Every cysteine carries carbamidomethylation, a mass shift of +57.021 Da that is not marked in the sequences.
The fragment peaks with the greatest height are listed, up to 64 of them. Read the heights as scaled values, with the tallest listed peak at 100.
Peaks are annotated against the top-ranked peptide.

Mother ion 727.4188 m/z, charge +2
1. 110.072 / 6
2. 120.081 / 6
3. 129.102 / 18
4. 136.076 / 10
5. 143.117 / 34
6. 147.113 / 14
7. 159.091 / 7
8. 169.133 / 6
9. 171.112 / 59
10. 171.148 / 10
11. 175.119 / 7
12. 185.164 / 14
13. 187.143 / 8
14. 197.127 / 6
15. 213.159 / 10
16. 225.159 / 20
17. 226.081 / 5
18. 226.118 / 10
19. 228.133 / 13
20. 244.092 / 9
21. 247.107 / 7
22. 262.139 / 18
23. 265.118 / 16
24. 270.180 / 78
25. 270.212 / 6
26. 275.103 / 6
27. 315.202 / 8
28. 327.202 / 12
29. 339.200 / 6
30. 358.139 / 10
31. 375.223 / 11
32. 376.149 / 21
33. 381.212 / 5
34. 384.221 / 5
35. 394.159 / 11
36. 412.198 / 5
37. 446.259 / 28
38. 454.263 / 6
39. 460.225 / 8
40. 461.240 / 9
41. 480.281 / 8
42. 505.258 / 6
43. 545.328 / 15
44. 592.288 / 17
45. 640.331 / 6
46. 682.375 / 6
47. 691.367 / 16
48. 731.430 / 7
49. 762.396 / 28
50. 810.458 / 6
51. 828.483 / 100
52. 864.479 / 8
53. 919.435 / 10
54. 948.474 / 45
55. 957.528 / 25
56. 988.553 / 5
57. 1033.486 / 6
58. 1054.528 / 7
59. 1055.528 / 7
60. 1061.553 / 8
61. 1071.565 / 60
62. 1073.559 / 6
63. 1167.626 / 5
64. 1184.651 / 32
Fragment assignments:
mz,ion
147.113,y1
262.139,y2
375.223,y3
446.259,y4
545.328,y5
731.430,y7
828.483,y8
957.528,y9
1071.565,y10
1184.651,y11
171.112,b2
270.180,b3
129.102,y1-H2O
1167.626,y11-NH3
480.281,b5-NH3
143.117,a2
185.164,IV-CO internal
213.159,IV internal
226.081,NE-H2O internal
228.133,LN internal
244.092,NE internal
327.202,VLN internal
454.263,PSVVA internal
Likeliest peptide: GIVLNEPSVVALDK (confidence 99%)
Formula: C65H112N16O21 | Mass error: +2.9 ppm | Matched intensity: 59% | Backbone bonds with an ion: 11 of 13 | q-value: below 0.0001 | Species: Bacillus atrophaeus | Stretches of unproven order: G1-I2, S8-V9

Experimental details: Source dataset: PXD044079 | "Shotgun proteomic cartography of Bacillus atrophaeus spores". organism=Bacillus atrophaeus ATCC 9372. Sample conditions: strain: ATCC 9372; material: spores; extract: SDS-PAGE single band, trypsin digest. The digest was prepared with trypsin. Acquisition instrument: Q Exactive HF.